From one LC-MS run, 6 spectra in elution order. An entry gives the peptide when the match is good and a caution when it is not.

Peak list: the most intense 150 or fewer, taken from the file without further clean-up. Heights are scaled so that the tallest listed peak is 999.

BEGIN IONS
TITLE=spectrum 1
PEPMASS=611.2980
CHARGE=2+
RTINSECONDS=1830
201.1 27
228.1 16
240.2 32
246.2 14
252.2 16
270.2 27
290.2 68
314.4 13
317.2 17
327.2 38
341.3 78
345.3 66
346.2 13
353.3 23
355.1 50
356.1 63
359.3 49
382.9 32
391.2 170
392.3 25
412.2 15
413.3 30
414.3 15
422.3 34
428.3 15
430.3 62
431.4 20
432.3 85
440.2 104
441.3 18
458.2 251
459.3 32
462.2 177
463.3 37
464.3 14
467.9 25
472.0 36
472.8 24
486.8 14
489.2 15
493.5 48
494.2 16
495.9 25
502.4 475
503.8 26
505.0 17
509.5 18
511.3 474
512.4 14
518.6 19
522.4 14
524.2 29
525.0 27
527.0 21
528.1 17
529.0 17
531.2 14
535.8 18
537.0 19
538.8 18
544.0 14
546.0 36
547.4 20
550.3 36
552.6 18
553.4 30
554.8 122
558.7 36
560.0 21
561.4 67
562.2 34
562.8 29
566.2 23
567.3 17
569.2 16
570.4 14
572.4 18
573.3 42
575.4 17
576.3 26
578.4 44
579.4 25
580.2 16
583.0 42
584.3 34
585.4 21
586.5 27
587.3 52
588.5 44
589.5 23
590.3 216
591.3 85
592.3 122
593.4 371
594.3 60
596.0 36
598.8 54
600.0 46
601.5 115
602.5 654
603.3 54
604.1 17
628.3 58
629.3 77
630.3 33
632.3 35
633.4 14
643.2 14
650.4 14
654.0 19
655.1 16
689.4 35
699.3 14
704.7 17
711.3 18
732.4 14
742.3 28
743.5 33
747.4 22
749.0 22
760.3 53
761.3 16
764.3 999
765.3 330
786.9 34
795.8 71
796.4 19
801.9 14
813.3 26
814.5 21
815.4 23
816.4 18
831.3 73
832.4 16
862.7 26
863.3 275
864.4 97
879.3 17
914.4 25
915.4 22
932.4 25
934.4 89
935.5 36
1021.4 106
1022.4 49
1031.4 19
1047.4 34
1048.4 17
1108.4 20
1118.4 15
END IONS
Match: LSSAVC[+71.0371]QATDR
Certainty: 90%
Peaks accounted for: 201.1 b2, 270.2 b3-H2O, 290.2 y2, 359.3 b4, 391.2 y3, 392.3 y3 isotope, 432.3 y7++, 440.2 b5-H2O, 441.3 b5-H2O isotope, 458.2 b5, 459.3 b5 isotope, 462.2 y4, 463.3 y4 isotope, 502.4 y9-H2O++, 511.3 y9++, 554.8 y10++, 590.3 y5, 591.3 y5 isotope, 602.5 parent-H2O++, 632.3 b6, 633.4 b6 isotope, 742.3 b7-H2O, 760.3 b7, 761.3 b7 isotope, 764.3 y6, 765.3 y6 isotope, 813.3 b8-H2O, 831.3 b8, 832.4 b8 isotope, 863.3 y7, 864.4 y7 isotope, 914.4 b9-H2O, 932.4 b9, 934.4 y8, 935.5 y8 isotope, 1021.4 y9, 1022.4 y9 isotope, 1047.4 b10, 1048.4 b10 isotope, 1108.4 y10

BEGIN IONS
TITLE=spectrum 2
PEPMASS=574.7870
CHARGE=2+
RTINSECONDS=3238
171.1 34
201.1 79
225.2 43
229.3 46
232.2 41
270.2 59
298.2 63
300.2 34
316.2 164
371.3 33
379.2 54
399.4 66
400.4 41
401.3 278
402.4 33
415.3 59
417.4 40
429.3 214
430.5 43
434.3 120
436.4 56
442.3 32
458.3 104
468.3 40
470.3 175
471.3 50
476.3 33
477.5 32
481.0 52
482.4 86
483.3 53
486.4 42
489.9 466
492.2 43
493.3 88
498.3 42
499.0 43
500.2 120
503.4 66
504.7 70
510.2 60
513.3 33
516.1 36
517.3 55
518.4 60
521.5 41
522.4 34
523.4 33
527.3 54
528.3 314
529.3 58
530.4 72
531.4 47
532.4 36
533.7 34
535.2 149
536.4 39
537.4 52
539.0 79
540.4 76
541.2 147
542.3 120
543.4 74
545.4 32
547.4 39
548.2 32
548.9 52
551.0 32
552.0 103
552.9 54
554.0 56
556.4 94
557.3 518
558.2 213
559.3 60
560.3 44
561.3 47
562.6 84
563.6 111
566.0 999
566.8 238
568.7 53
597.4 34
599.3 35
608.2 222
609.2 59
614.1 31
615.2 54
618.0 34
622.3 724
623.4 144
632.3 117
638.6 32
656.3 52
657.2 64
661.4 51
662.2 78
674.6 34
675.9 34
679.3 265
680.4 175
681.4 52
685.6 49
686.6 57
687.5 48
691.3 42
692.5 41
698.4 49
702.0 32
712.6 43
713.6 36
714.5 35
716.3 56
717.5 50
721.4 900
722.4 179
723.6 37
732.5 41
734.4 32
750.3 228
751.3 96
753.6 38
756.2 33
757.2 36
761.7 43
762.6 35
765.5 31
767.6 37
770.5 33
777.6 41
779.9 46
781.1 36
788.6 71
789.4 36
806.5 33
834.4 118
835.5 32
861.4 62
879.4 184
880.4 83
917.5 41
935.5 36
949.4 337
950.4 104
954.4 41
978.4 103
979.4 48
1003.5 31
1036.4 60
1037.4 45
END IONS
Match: AVVEAAN[+0.9840]NFGR
Certainty: 90%
Next best: AVVEAANN[+0.9840]FGR (prob. 5%)
Localization is not certain.
Species: Magallana gigas
Peaks accounted for for the leading candidate: 171.1 b2, 232.2 y2, 270.2 b3, 379.2 y3, 470.3 b5, 471.3 b5 isotope, 489.9 y9++, 493.3 y4, 541.2 b6, 566.0 parent-H2O++, 608.2 y5, 609.2 y5 isotope, 656.3 b7, 679.3 y6, 750.3 y7, 751.3 y7 isotope, 861.4 y8-H2O, 879.4 y8, 880.4 y8 isotope, 917.5 b9, 978.4 y9, 979.4 y9 isotope

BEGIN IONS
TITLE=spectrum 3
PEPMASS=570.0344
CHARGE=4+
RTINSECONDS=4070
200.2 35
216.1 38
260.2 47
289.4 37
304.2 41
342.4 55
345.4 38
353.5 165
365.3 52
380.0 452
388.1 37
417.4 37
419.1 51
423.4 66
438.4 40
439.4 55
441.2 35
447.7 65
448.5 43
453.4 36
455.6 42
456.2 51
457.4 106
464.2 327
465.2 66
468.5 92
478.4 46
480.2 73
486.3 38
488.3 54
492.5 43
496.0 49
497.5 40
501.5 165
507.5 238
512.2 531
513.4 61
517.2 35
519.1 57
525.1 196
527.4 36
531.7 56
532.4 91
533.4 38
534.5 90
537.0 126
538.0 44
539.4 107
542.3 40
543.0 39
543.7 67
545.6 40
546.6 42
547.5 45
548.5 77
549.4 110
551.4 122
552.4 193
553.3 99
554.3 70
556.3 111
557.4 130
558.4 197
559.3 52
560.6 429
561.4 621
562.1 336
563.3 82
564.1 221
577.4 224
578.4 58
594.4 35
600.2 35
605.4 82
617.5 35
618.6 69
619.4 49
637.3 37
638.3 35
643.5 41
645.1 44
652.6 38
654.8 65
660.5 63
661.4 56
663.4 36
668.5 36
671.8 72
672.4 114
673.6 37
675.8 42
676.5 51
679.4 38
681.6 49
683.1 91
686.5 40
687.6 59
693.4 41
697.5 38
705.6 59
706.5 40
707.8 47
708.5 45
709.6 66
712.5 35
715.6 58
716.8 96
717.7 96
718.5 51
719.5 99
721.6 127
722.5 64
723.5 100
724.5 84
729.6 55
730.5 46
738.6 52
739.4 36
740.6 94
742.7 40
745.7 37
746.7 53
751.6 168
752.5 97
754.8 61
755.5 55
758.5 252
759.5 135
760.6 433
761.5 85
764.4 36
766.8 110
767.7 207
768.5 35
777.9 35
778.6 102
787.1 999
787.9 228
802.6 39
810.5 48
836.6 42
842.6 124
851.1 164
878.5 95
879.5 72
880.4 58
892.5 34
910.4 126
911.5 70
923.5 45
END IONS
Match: NHIVIQN[+0.9840]DNNRLSPEDIER
Certainty: 55%
Next best: NHIVIQNDNN[+0.9840]RLSPEDIER (prob. 20%); NHIVIQNDN[+0.9840]NRLSPEDIER (prob. 20%)
Localization is not certain.
Peaks accounted for for the leading candidate: 304.2 y2, 353.5 b6++, 365.3 b3, 380.0 y6++, 464.2 b4, 465.2 b4 isotope, 525.1 b9++ or y13+++, 532.4 y4, 533.4 y4 isotope, 577.4 b5, 578.4 b5 isotope, 716.8 b12++, 758.5 y6, 759.5 y6 isotope, 760.6 b13++, 787.1 y13++, 851.1 y14++

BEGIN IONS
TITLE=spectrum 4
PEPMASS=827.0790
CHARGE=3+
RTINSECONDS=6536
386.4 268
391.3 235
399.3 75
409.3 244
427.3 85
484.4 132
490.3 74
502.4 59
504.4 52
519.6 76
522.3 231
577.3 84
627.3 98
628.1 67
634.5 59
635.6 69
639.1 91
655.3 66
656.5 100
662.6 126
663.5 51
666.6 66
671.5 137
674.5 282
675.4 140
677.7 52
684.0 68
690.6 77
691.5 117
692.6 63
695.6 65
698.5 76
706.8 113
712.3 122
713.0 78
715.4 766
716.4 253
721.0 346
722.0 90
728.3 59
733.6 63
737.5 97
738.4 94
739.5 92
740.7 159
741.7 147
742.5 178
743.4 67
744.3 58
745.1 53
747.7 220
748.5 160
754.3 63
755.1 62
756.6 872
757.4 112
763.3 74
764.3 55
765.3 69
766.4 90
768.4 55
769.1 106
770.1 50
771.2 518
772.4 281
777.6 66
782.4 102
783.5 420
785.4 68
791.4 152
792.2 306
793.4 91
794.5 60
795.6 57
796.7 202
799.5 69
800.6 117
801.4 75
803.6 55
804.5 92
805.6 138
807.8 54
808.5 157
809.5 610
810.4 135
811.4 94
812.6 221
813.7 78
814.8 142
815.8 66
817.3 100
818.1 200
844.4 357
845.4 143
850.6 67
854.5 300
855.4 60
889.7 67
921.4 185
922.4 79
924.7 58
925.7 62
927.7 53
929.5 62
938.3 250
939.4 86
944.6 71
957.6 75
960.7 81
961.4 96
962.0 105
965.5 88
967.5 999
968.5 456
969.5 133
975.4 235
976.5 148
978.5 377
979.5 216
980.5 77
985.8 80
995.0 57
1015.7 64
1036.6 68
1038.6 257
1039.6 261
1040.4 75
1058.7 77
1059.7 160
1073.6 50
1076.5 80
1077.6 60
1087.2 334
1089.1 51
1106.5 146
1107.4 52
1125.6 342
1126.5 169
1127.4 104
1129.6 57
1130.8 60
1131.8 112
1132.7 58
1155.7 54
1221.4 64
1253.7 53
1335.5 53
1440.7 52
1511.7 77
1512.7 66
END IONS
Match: QRYNEMGLYDAVAPVPPGIMTR as its M+1 isotope
Certainty: 98%
Peaks accounted for: 386.4 y7++, 484.4 y9++, 577.3 y5, 662.6 y13++ or b11-H2O++, 671.5 b11++, 674.5 y6, 675.4 y6 isotope, 691.5 b5, 692.6 b5 isotope, 721.0 b12++, 756.6 b13++, 771.2 y7, 800.6 y15++, 854.5 b15++, 967.5 y9, 968.5 y9 isotope, 975.4 b8-NH3, 976.5 b8-NH3 isotope, 1036.6 b19++, 1038.6 y10, 1440.7 b12, 1511.7 b13, 1512.7 b13 isotope

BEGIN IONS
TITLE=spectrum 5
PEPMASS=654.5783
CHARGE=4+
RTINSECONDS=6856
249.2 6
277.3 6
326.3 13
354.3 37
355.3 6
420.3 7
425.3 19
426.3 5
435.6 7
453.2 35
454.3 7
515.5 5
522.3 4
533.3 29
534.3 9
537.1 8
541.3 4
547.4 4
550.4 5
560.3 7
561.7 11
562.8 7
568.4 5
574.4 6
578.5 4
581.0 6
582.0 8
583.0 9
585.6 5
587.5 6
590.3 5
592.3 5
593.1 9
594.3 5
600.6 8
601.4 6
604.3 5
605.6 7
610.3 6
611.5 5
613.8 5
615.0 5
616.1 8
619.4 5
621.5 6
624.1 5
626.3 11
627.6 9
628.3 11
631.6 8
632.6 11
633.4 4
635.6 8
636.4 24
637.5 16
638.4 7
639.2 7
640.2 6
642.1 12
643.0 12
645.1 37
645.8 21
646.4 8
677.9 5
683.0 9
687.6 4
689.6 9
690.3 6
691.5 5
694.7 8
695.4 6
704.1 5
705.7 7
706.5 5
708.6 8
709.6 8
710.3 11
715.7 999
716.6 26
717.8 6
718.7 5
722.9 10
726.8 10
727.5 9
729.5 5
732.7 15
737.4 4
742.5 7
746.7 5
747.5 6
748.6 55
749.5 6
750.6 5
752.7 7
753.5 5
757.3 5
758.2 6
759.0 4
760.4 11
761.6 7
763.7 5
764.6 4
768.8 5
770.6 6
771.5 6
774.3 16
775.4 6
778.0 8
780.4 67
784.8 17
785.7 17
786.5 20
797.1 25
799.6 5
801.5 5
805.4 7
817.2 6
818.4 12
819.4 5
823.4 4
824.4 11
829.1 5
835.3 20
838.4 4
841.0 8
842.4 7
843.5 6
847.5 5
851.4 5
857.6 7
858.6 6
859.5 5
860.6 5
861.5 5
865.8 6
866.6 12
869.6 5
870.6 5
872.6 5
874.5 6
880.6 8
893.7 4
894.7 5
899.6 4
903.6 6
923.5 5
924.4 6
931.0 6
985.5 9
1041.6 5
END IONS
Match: YLPLSSSGEDLYKN[+0.9840]TQDGILLC[+57.0215]K
Certainty: 60%
Peaks accounted for: 533.3 y4, 534.3 y4 isotope, 645.8 y11++, 748.6 b7, 749.5 b7 isotope, 835.3 b15++

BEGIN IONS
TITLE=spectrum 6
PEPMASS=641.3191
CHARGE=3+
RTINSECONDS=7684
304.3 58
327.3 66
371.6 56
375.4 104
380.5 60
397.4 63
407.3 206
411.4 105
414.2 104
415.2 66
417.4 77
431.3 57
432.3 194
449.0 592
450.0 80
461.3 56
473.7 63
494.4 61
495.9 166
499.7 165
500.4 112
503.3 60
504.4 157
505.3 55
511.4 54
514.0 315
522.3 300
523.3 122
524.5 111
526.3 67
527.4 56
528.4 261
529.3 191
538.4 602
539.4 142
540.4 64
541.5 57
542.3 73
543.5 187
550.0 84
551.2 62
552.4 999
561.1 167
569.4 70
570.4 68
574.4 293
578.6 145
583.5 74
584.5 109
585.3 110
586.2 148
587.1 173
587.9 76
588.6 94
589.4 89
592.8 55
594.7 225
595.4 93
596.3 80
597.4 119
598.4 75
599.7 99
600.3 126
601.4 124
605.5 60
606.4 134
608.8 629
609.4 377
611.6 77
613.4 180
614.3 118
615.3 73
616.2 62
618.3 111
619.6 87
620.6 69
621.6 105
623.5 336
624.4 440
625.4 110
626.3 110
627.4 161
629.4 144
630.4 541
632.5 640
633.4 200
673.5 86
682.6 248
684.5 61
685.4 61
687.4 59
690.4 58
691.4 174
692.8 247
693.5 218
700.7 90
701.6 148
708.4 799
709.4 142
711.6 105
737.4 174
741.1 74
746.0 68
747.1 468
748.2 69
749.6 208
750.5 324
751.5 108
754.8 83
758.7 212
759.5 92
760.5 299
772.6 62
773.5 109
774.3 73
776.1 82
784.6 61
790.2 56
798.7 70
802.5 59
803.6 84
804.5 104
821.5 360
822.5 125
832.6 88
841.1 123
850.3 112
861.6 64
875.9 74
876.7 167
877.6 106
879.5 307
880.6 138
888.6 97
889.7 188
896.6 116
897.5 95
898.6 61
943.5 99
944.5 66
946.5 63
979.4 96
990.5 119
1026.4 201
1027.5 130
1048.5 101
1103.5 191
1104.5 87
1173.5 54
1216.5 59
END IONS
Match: [+57.0215]-RIPNPNFFEDLDPYK
Certainty: 65%
Peaks accounted for: 327.3 b2, 375.4 b6++, 407.3 y3, 449.0 b7++, 514.0 y8++, 522.3 y4, 523.3 y4 isotope, 538.4 b4, 539.4 b4 isotope, 587.1 b9++, 749.6 b6 or b12-H2O++, 750.5 y6, 751.5 y6 isotope, 758.7 b12++, 879.5 y7, 880.6 y7 isotope, 888.6 b14++, 896.6 b7

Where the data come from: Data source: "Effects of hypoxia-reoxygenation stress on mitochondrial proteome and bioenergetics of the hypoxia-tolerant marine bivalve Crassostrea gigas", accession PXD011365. Species of origin: Magallana gigas. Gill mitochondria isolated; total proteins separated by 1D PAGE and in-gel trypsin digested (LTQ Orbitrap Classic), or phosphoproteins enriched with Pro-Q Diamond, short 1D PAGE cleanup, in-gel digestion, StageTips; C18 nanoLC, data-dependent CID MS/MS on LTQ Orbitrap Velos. Sample details: material: gill mitochondria; extract: phosphoprotein-enriched mitochondrial proteins. The proteins underwent trypsin digestion. Peptide fragmentation: CID. Fragments were measured at unit resolution, so match them within 0.5 m/z.